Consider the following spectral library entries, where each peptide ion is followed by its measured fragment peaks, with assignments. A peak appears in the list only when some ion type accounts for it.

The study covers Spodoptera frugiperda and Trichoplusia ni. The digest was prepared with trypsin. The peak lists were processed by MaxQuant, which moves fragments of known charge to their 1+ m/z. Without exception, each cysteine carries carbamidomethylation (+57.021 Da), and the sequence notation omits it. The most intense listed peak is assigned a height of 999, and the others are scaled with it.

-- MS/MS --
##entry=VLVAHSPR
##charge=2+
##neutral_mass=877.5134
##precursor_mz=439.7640
No.	ProductMz	abundance	Annotation
1	185.165	573	a(2)
2	213.160	407	b(2)
3	248.635	250	y(4)++
4	272.172	52	y(2)
5	312.230	34	b(3)
6	359.205	176	y(3)
7	390.231	140	y(7)++
8	395.202	39	internal VAHS
9	496.262	298	y(4)
10	567.301	845	y(5)
11	666.369	999	y(6)
12	779.455	141	y(7)
13	878.526	75	p
Estimated confidence: secure

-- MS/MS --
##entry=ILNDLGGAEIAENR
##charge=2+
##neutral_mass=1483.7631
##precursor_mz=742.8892
No.	ProductMz	abundance	Annotation
1	175.119	108	y(1)
2	199.181	168	a(2)
3	202.082	28	internal ND-CO
4	227.175	116	b(2)
5	230.077	88	internal ND
6	243.135	15	internal EI
7	289.161	74	y(2)
8	341.220	25	b(3)
9	343.162	179	internal LND
10	418.204	18	y(3)
11	456.246	136	b(4)
12	489.242	73	y(4)
13	602.325	73	y(5)
14	802.401	64	y(7)
15	859.424	220	y(8)
16	899.415	23	y(9)-NH3
17	916.449	999	y(9)
18	1029.531	286	y(10)
19	1144.559	205	y(11)
20	1258.601	345	y(12)
Estimated confidence: secure

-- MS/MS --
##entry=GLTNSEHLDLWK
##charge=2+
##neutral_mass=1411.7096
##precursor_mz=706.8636
No.	ProductMz	abundance	Annotation
1	129.102	222	y(1)-H2O
2	130.086	173	y(1)-NH3
3	143.118	464	a(2)
4	147.113	434	y(1)
5	159.092	315	immonium W
6	171.113	303	b(2)
7	216.099	64	internal TN
8	254.151	64	b(3)-H2O
9	272.162	120	b(3)
10	316.166	590	y(2)-NH3
11	333.190	342	y(2)
12	366.179	52	internal HLD
13	429.251	194	y(3)-NH3
14	446.276	185	y(3)
15	561.305	182	y(4)
16	571.285	131	y(9)++
17	613.300	151	y(10)-NH3++
18	674.390	168	y(5)
19	697.857	51	p-H2O++
20	698.350	116	p-NH3++
21	739.335	44	b(7)
22	811.452	350	y(6)
23	852.415	56	b(8)
24	940.492	237	y(7)
25	949.454	48	b(9)-H2O
26	967.453	578	b(9)
27	1027.526	433	y(8)
28	1062.518	44	b(10)-H2O
29	1063.509	47	b(10)-NH3
30	1080.547	247	b(10)
31	1141.557	425	y(9)
32	1225.586	39	y(10)-NH3
33	1242.607	999	y(10)
34	1412.719	982	p
Estimated confidence: secure

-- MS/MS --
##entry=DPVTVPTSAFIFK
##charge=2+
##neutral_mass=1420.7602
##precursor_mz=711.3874
No.	ProductMz	abundance	Annotation
1	147.113	17	y(1)
2	169.134	47	internal PV-CO
3	173.129	15	internal VT-CO
4	183.113	16	internal VT-H2O
5	185.092	100	a(2)
6	197.129	43	internal PV
7	199.107	11	internal PT
8	201.123	26	internal VT
9	213.087	161	b(2)
10	268.129	17	internal PTS-H2O
11	280.166	94	internal PVT-H2O
12	284.162	15	a(3)
13	286.142	16	internal PTS
14	294.145	65	b(3)-H2O
15	294.182	52	y(2)
16	298.175	34	internal PVT
17	306.144	20	internal SAF
18	312.155	166	b(3)
19	357.177	64	internal PTSA
20	385.208	15	a(4)
21	395.193	479	b(4)-H2O
22	407.266	50	y(3)
23	413.203	168	b(4)
24	419.228	21	internal SAFI
25	484.277	14	a(5)
26	494.261	140	b(5)-H2O
27	504.246	181	internal PTSAF
28	512.272	30	b(5)
29	554.334	57	y(4)
30	617.330	145	internal PTSAFI
31	625.371	26	y(5)
32	813.451	36	y(7)
33	892.490	32	y(8)-H2O
34	910.504	999	y(8)
35	1009.573	191	y(9)
36	1110.621	323	y(10)
37	1209.693	57	y(11)
Estimated confidence: secure